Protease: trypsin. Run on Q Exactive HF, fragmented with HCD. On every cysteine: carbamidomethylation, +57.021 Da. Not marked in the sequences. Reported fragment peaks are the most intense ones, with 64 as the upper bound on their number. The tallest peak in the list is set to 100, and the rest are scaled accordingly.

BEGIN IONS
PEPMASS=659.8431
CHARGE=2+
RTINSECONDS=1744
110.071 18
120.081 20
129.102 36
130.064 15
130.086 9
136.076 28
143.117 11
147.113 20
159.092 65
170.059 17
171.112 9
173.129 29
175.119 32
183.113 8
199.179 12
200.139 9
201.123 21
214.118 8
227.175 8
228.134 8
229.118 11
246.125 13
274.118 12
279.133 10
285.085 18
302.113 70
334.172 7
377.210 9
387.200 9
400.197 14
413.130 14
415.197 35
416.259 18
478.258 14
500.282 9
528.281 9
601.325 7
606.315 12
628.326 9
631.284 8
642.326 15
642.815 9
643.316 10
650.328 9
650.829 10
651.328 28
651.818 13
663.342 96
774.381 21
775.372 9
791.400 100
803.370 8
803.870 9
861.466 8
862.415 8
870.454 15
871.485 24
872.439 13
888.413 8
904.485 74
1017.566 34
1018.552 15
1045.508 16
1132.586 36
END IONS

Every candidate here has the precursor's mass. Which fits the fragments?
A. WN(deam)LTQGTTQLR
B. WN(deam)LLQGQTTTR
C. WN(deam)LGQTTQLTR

Choice B, WN(deam)LLQGQTTTR. b and y ions that find a matching peak: 7 for A, 12 for B and 6 for C.

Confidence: 99%
Fragment annotation: immonium W 159.09; y1 175.12; internal LL-CO 199.18; internal N(deam)L-CO 201.12; internal LL 227.18; internal N(deam)L 229.12; a2 274.12; b2-NH3 285.09; b2 302.11; y3 377.21; a3 387.20; b3 415.20; y4 478.26; y9-H2O++ 500.28; b4 528.28; y5 606.32; p-H2O++ 650.83; p-NH3++ 651.33; y6 663.34; y7-NH3 774.38; y7 791.40; y8 904.49; y9 1017.57; y10 1132.59